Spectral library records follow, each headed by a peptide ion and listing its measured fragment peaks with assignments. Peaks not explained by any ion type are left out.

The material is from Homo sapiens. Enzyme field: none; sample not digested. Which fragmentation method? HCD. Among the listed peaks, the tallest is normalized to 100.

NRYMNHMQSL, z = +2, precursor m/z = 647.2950
110.072	28	H immonium
132.102	13	y(1)
201.124	4	y(2)-H2O
216.098	8	int QS
219.134	8	y(2)
252.110	4	int NH
254.124	7	b(2)-NH3
260.106	20	int MQ
271.151	7	b(2)
329.182	22	y(3)-H2O
330.166	7	y(3)-NH3
347.191	10	y(3)
400.170	12	b(6)-NH3(2+)
408.682	100	b(6)(2+)
465.692	9	b(7)-NH3(2+)
474.204	40	b(7)(2+)
529.719	12	b(8)-NH3(2+)
537.260	5	a(4)
538.232	72	b(8)(2+)
565.250	9	b(4)
572.743	27	b(9)-H2O(2+)
581.745	21	b(9)(2+)
615.293	6	y(5)
638.292	5	p-H2O(2+)
638.782	31	p-NH3(2+)
651.302	5	a(5)
679.298	67	b(5)
788.358	23	a(6)
799.331	16	b(6)-NH3
816.357	82	b(6)
919.398	31	a(7)
947.401	51	b(7)
Confidence in the match: high, 99%

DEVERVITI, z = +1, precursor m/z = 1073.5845
229.118	8	int EV
245.077	29	b(2)
316.150	3	a(3)
344.146	26	b(3)
473.187	12	b(4)
514.261	4	int EVER
584.377	5	y(5)-NH3
601.292	7	a(5)
601.403	28	y(5)
612.263	37	b(5)-NH3
629.288	38	b(5)
700.361	10	a(6)
711.332	33	b(6)-NH3
728.364	8	b(6)
730.451	4	y(6)
813.447	8	a(7)
824.412	5	b(7)-NH3
829.513	41	y(7)
841.444	11	b(7)
924.469	3	b(8)-H2O
940.546	8	y(8)-H2O
942.485	14	b(8)
958.558	100	y(8)
1055.583	33	p-H2O
1056.551	25	p-NH3
Confidence in the match: high, 99%

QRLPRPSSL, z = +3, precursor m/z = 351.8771
132.102	100	y(1)
201.124	48	y(2)-H2O
219.134	20	y(2)
268.141	51	b(2)-NH3
285.167	34	b(2)
317.693	34	b(5)-NH3(2+)
326.207	77	b(5)(2+)
366.220	13	b(6)-NH3(2+)
374.733	19	b(6)(2+)
381.225	20	b(3)-NH3
398.252	21	b(3)
409.243	78	b(7)-H2O(2+)
418.249	76	b(7)(2+)
452.760	75	b(8)-H2O(2+)
461.765	52	b(8)(2+)
634.379	52	b(5)-NH3
656.370	9	y(6)
Confidence in the match: high, 99%